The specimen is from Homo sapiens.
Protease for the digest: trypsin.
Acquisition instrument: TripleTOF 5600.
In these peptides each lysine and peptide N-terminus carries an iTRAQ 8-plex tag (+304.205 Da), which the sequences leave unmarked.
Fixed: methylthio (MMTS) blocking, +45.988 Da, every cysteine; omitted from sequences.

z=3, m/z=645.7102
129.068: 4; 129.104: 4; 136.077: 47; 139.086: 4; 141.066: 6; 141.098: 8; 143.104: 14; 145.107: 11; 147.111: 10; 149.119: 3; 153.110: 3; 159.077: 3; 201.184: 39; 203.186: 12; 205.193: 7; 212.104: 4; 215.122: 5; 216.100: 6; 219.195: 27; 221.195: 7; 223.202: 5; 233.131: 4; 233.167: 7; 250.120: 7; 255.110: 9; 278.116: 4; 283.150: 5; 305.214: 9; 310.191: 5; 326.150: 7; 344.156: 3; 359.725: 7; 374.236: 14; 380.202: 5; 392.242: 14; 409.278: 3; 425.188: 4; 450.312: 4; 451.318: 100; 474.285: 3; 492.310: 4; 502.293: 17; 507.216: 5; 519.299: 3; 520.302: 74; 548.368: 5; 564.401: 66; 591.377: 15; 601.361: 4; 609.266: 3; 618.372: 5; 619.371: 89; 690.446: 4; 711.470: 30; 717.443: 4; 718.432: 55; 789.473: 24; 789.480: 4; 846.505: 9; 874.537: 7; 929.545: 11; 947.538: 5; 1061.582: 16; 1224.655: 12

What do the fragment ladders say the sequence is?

The precursor appears at m/z 645.7102 with charge 3+; its neutral mass is 1934.109 Da.

y ladder, read from the C-terminal end, beginning with water plus a proton (19.018):
y1 451.318: +432.300 = K(+304.21)
y2 564.401: +113.083 = L/I
y3 711.470: +147.069 = F
y4 874.537: +163.067 = Y
The last y ion falls 1060.58 short of MH+, which corresponds to a gap, not read here

b series read N-terminus first; origin at a proton (1.007):
b1 392.242: +391.235 = S with the terminal +304.21
b2 520.302: +128.060 = Q
b3 619.371: +99.069 = V
b4 718.432: +99.061 = V
b5 789.480: +71.048 = A
b6 846.505: +57.025 = G
b7 947.538: +101.033 = T
b8 1061.582: +114.044 = N
b9 1224.655: +163.073 = Y
The whole peptide (MH+ - H2O) lies 692.45 above the last b ion, matching a gap, not read here

So the match is SQVVAGTNYFIK, and its mass works out to 1934.109 Da. The mass differences alone cannot distinguish L from I.

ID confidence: very strong, 99%
Fragment ions:
* 136.077 = immonium Y
* 141.066 = GT-H2O internal
* 159.077 = GT internal
* 305.214 = cleaved tag
* 344.156 = AGTN internal
* 392.242 = b1
* 451.318 = y1
* 492.310 = a2
* 502.293 = b2-H2O
* 520.302 = b2
* 564.401 = y2
* 591.377 = a3
* 601.361 = b3-H2O
* 619.371 = b3
* 690.446 = a4
* 711.470 = y3
* 718.432 = b4
* 789.480 = b5
* 846.505 = b6
* 874.537 = y4
* 929.545 = b7-H2O
* 947.538 = b7
* 1061.582 = b8
* 1224.655 = b9